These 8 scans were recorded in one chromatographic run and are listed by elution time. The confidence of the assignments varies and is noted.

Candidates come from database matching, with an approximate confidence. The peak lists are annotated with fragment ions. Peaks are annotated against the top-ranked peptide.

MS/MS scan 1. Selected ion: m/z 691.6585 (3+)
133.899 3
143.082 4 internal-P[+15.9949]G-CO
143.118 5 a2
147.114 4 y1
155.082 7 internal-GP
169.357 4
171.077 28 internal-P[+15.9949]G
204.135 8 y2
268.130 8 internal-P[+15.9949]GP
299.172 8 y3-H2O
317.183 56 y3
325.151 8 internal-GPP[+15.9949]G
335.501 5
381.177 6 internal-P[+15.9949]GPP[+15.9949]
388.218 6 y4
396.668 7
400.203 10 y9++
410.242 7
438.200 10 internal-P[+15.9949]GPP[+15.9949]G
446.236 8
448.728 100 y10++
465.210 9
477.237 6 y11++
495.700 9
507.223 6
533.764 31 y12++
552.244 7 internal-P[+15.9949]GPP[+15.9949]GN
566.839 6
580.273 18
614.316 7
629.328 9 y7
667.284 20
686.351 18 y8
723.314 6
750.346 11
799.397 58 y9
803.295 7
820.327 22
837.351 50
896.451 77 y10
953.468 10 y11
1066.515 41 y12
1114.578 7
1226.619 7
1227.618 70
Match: GLP[+15.9949]GPP[+15.9949]GNNGNP[+15.9949]GPP[+15.9949]GPSGAP[+15.9949]GK
How sure: speculative, 35%
Competing matches: another sequence or form (fair, 65%)

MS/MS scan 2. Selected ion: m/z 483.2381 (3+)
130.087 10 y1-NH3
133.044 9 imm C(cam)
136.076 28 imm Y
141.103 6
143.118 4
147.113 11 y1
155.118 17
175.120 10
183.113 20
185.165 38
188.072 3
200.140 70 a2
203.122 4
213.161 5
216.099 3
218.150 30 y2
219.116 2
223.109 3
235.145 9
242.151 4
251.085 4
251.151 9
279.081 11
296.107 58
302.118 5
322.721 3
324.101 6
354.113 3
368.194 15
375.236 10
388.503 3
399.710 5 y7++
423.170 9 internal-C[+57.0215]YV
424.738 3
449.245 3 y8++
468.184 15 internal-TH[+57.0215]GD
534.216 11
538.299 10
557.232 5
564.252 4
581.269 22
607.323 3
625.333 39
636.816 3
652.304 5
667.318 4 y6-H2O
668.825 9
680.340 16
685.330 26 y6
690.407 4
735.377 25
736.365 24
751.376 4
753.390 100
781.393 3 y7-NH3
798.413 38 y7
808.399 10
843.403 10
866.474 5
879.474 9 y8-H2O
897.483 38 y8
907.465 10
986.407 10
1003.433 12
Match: NIC[+57.0215]YVITH[+57.0215]GDAK
How sure: speculative, 35%
Competing matches: another sequence or form (fair, 65%)

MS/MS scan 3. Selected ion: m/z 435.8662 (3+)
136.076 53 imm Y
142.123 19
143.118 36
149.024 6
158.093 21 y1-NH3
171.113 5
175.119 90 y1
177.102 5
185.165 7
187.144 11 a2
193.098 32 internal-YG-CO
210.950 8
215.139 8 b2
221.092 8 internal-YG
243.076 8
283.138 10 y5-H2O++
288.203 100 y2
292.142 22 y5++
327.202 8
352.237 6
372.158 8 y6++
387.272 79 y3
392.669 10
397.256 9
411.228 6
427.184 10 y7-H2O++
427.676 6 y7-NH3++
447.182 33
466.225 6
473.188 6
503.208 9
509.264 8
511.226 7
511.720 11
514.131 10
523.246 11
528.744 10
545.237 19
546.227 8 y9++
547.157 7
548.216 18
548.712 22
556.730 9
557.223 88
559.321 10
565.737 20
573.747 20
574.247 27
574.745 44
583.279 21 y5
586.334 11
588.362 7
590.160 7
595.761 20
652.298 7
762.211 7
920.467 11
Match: ITYGQC[+57.0215]GDVLR with an aluminium ion in place of three protons (+23.958 Da); the site is not settled
How sure: good, 90%

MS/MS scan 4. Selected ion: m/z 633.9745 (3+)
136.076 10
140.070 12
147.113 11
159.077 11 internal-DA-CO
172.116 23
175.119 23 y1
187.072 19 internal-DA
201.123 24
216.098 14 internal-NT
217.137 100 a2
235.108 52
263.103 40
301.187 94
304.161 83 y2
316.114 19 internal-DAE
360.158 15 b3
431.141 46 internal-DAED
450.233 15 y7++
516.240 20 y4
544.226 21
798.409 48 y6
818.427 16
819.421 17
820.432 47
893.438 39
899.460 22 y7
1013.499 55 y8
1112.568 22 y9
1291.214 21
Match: MLDAEDIVNTPK[+57.0215]PDER
How sure: fair, 70%
Competing matches: another sequence or form (speculative, 30%)

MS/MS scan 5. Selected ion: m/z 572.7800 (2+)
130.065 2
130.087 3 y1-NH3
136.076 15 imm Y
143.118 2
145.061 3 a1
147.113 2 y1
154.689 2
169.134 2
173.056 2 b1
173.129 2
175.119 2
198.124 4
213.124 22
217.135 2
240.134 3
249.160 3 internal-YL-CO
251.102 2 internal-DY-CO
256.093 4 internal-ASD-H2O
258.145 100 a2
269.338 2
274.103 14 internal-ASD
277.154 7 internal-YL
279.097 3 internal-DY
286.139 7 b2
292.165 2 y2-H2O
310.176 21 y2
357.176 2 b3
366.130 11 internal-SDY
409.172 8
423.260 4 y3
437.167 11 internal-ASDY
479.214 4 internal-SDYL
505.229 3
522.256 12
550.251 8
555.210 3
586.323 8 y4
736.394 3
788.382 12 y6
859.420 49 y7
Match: [+57.0215]-DIASDYLYK
How sure: good, 85%
Competing matches: another sequence or form (speculative, 15%)
Calculated monoisotopic mass: 1143.5448 Da

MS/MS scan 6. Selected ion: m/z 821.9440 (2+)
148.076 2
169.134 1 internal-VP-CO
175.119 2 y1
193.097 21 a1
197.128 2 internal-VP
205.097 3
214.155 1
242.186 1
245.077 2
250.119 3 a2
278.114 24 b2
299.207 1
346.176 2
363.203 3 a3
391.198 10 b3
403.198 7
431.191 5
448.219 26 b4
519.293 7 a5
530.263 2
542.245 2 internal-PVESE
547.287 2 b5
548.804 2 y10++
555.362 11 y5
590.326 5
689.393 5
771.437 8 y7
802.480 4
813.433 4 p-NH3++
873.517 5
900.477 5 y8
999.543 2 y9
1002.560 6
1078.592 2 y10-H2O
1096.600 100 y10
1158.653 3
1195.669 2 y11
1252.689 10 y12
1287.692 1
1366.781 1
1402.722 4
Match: [+57.0215]-YGLGVPVESEPIVAR
How sure: fair, 65%
Competing matches: another sequence or form (speculative, 35%)

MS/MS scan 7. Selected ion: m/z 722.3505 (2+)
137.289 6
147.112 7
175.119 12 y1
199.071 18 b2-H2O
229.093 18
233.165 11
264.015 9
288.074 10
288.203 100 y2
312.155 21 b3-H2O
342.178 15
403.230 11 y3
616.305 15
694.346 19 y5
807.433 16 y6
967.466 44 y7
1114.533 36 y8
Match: ESIFC[+57.0215]IQYN[+0.9840]IR
How sure: firm, 99%
Calculated monoisotopic mass: 1442.6864 Da

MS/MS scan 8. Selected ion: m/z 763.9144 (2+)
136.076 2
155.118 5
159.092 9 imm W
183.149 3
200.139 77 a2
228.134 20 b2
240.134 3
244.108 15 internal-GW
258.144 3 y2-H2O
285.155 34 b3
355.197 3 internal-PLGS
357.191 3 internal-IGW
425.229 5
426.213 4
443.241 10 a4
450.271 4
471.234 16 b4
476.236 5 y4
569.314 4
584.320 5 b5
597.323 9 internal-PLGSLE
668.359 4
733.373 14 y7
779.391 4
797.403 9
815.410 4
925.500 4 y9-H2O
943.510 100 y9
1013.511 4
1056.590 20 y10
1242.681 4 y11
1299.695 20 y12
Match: [+57.0215]-GIGWLPLGSLEAEK
How sure: speculative, 35%
Competing matches: another sequence or form (fair, 65%)

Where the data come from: The material is from Mus musculus. The study examines homozygous knock-in mice carrying the myofibrillar myopathy-associated filamin C p.W2711X truncation to uncover mechanisms of sarcomeric lesion formation. Type I and type II fibers were laser-microdissected from soleus muscle of homozygous and wild-type mice and compared by label-free spectral-counting proteomics. Proteolysis was carried out with trypsin. Tandem mass spectra were obtained on Q Exactive.